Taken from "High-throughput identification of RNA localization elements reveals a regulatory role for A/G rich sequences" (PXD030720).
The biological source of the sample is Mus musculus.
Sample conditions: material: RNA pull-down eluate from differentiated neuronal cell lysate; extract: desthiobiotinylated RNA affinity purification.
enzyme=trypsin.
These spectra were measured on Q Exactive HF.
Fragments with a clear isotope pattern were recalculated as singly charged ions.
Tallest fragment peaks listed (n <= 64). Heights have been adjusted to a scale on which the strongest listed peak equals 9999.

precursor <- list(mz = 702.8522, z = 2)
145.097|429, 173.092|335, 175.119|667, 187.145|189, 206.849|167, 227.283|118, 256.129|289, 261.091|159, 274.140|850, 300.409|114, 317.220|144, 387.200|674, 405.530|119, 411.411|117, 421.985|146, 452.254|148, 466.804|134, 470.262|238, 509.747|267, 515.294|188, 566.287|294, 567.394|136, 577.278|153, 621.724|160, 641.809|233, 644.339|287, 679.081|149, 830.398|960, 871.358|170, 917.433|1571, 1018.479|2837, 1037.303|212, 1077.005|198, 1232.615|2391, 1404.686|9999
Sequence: TATLTSGEEKPDR - firm
Formula: C57H97N17O24
Monoisotopic mass: 1403.6892 Da
Mass error: +0.4 ppm
Share of listed intensity explained: 48%
Cleavages seen: 9 of 12
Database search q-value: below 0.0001
Protein's organism: Mus musculus
Annotation: 145.097 is a2 | 173.092 is b2 | 175.119 is y1 | 256.129 is b3-18 | 274.140 is b3 | 387.200 is y3 | 470.262 is b5-18 | 515.294 is y4 | 566.287 is y10^2 | 644.339 is y5 | 830.398 is y7 | 917.433 is y8 | 1018.479 is y9 | 1232.615 is y11